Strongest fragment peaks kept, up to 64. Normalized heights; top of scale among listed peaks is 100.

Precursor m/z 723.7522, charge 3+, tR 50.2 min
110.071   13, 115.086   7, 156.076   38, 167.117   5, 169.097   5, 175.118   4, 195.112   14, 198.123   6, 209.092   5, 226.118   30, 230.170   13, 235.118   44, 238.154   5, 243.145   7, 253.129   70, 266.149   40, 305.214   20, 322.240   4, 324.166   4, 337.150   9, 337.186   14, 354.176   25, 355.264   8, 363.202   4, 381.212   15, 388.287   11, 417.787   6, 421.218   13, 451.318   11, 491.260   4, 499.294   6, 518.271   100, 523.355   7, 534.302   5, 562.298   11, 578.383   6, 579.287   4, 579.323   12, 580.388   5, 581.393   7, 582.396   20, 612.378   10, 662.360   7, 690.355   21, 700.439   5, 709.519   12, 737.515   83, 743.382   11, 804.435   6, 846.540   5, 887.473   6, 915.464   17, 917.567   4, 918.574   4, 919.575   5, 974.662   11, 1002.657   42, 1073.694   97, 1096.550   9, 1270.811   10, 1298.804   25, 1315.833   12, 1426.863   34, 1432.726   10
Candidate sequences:
1) (+304.21)-K(+304.21)PPAAPQQPQPPAPH (prob. 99%)
Calculated mass: 2168.2352 Da
Precursor mass error: -0.2 ppm
Cleavages seen: 11 of 14
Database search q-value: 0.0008
Protein's organism: Mus musculus
Observed mass: 2168.235 Da
What each peak is:
110.071   13 (H immonium), 115.086   7 (?), 156.076   38 (y1), 167.117   5 (internal PP-28), 169.097   5 (internal PA), 175.118   4 (?), 195.112   14 (internal PP), 198.123   6 (internal PQ-28), 209.092   5 (?), 226.118   30 (internal PQ), 230.170   13 (?), 235.118   44 (y2-18), 238.154   5 (?), 243.145   7 (?), 253.129   70 (y2), 266.149   40 (internal PPA), 305.214   20 (whole tag), 322.240   4 (?), 324.166   4 (y3), 337.150   9 (?), 337.186   14 (internal PPAA), 354.176   25 (internal PQQ), 355.264   8 (?), 363.202   4 (internal PPAP), 381.212   15 (?), 388.287   11 (?), 417.787   6 (b2^2), 421.218   13 (y4), 451.318   11 (?), 491.260   4 (internal PQPPA), 499.294   6 (?), 518.271   100 (y5), 523.355   7 (?), 534.302   5 (?), 562.298   11 (internal PPAAPQ), 578.383   6 (?), 579.287   4 (internal PQQPQ), 579.323   12 (?), 580.388   5 (?), 581.393   7 (?), 582.396   20 (?), 612.378   10 (?), 662.360   7 (?), 690.355   21 (?), 700.439   5 (?), 709.519   12 (a1), 737.515   83 (b1), 743.382   11 (y7), 804.435   6 (?), 846.540   5 (?), 887.473   6 (?), 915.464   17 (?), 917.567   4 (?), 918.574   4 (?), 919.575   5 (?), 974.662   11 (a4), 1002.657   42 (b4), 1073.694   97 (b5), 1096.550   9 (y10), 1270.811   10 (a7), 1298.804   25 (b7), 1315.833   12 (?), 1426.863   34 (b8), 1432.726   10 (y14)

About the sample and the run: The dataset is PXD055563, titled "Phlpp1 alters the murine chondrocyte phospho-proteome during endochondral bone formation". Species sampled: Mus musculus. The sample: material: chondrocytes; extract: total protein (unenriched); fraction: 10. Proteolytic enzyme: trypsin. These spectra were measured on Orbitrap Fusion Lumos.